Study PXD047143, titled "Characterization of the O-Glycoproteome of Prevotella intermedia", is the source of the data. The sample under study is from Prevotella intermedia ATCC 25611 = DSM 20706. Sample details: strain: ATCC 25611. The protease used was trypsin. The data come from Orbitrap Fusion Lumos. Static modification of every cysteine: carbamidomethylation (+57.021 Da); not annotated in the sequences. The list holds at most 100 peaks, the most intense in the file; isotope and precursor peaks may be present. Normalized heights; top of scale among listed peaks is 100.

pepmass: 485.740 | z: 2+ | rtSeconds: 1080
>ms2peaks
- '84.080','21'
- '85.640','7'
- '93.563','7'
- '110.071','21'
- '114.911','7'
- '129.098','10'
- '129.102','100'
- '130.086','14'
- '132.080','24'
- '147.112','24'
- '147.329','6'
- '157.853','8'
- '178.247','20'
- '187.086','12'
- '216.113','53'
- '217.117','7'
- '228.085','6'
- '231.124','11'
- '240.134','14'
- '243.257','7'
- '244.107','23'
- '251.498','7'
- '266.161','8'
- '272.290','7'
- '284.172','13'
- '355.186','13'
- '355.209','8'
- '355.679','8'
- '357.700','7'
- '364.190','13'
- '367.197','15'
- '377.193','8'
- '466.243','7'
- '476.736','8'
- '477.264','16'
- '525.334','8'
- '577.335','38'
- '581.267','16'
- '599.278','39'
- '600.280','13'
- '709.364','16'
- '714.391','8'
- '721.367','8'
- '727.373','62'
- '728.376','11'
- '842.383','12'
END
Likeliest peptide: GWKDEAHK
How sure: 99%
PTMs: none
Formula: C43H63N13O13
Calculated monoisotopic mass: 969.4668 Da
Bonds covered: 5 of 7
Peak assignments: 84.080 is immonium K-NH3; 110.071 is immonium H; 129.102 is y1-H2O; 130.086 is y1-NH3; 147.112 is y1; 216.113 is a2; 217.117 is a2 M+1; 244.107 is b2; 266.161 is y2-H2O; 284.172 is y2; 355.186 is y6-H2O^2+; 355.209 is y3; 355.679 is y6-NH3^2+; 364.190 is y6^2+; 466.243 is y4-H2O; 476.736 is parent-H2O^2+; 581.267 is y5-H2O; 599.278 is y5; 600.280 is y5 M+1; 709.364 is y6-H2O; 727.373 is y6; 728.376 is y6 M+1